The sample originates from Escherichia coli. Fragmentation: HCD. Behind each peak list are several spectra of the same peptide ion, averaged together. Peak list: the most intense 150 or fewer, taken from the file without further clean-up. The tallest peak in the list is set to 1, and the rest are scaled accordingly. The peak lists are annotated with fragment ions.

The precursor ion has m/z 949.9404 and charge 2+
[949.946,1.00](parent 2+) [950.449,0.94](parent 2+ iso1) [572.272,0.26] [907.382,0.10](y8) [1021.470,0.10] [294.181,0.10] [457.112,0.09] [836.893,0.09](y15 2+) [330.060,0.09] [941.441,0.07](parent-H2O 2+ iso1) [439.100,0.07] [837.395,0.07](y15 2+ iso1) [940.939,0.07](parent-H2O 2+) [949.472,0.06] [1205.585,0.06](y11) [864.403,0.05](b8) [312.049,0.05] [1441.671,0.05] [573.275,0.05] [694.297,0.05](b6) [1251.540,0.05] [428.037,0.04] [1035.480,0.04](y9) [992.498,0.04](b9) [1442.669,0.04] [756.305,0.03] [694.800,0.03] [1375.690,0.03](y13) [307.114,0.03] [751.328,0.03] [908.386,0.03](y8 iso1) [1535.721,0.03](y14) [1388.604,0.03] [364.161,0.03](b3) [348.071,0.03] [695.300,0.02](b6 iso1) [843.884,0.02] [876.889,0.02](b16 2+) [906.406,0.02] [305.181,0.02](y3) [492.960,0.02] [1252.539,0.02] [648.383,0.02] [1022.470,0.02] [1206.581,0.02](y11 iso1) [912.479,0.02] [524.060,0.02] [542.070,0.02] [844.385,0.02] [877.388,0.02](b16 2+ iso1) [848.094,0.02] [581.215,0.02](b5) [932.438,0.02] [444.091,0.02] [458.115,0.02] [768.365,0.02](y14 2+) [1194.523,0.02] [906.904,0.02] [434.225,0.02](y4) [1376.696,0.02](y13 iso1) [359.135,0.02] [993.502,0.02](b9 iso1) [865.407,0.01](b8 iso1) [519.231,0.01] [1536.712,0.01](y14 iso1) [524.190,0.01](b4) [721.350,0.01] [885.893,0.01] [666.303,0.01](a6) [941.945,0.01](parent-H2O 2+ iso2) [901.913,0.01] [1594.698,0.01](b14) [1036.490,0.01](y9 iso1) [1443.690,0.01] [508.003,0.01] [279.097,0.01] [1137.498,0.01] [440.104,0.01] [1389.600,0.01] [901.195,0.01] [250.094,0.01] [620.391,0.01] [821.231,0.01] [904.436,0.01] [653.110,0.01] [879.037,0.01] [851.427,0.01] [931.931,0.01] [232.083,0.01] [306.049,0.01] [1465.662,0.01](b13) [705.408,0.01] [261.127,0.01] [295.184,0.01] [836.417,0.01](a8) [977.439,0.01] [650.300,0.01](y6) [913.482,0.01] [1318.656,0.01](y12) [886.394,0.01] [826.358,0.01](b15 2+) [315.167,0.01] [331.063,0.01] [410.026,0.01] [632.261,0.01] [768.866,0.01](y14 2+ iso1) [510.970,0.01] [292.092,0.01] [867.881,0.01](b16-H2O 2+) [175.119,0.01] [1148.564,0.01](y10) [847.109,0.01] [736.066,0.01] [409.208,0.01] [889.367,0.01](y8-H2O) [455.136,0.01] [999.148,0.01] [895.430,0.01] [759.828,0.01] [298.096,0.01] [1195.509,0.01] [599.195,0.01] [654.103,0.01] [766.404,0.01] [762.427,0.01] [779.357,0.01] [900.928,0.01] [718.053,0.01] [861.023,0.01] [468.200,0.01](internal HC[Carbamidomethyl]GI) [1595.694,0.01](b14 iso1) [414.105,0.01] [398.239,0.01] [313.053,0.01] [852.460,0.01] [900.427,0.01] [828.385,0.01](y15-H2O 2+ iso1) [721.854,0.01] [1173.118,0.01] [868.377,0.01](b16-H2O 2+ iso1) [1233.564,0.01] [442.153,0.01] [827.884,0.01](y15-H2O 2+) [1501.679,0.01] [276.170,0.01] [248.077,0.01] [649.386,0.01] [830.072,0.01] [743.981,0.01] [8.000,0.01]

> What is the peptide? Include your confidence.
PEHC[Carbamidomethyl]GIGIKPC[Carbamidomethyl]SEEGTK
Confidence: 99%

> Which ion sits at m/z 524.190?
The peak at m/z 524.190 is the ion b4, which here means the first 4 residues (PEHC), charge 1+.

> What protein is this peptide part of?
Isocitrate dehydrogenase [NADP] (icd, P08200), residues 191 to 207.

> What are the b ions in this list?
b3, b4, b5, b6, b8, b9, b13, b14, b15 and b16.